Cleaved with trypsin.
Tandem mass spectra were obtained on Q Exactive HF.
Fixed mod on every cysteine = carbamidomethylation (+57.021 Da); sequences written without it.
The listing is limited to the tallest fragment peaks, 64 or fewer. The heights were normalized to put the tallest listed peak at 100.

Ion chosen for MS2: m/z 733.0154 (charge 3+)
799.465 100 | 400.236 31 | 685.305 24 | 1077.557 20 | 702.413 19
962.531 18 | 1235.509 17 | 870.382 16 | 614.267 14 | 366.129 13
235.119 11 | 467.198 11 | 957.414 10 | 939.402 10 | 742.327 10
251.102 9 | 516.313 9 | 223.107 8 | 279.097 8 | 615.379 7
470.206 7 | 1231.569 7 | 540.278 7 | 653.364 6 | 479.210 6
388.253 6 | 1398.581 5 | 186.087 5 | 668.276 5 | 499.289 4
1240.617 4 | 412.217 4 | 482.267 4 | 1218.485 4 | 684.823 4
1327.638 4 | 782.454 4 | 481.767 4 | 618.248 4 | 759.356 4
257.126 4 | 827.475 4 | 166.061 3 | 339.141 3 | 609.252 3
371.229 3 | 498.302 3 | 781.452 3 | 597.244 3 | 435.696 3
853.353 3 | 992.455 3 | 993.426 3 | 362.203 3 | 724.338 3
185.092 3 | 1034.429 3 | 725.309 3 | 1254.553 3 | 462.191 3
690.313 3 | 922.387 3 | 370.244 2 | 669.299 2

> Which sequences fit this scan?
#1 NSHQFAGQSYDYPSVQQLK (prob. 99%)

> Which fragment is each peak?
388.25 [y3]; 516.31 [y4]; 615.38 [y5]; 702.41 [y6]; 799.47 [y7]; 400.24 [y7++]; 962.53 [y8]; 481.77 [y8++]; 1077.56 [y9]; 1240.62 [y10]; 1327.64 [y11]; 339.14 [b3]; 467.20 [b4]; 614.27 [b5]; 685.31 [b6]; 742.33 [b7]; 870.38 [b8]; 435.70 [b8++]; 957.41 [b9]; 479.21 [b9++]; 1235.51 [b11]; 618.25 [b11++]; 1398.58 [b12]; 370.24 [y3-H2O]; 371.23 [y3-NH3]; 498.30 [y4-H2O]; 499.29 [y4-NH3]; 781.45 [y7-H2O]; 597.24 [b5-NH3]; 668.28 [b6-NH3]; 853.35 [b8-NH3]; 939.40 [b9-H2O]; 470.21 [b9-H2O++]; 1218.49 [b11-NH3]; 609.25 [b11-H2O++]; 185.09 [int. PS]; 186.09 [int. GQ]; 223.11 [int. SY-CO]; 251.10 [int. SY]; 257.13 [int. QQ]; 279.10 [int. YD]; 366.13 [int. SYD]; 412.22 [int. PSVQ]; 540.28 [int. PSVQQ]; 653.36 [int. PSVQQL]; 482.27 [y8++ 13C]

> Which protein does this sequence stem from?
Uncharacterized protein (A0A7M7G0T6), residues 573 to 591.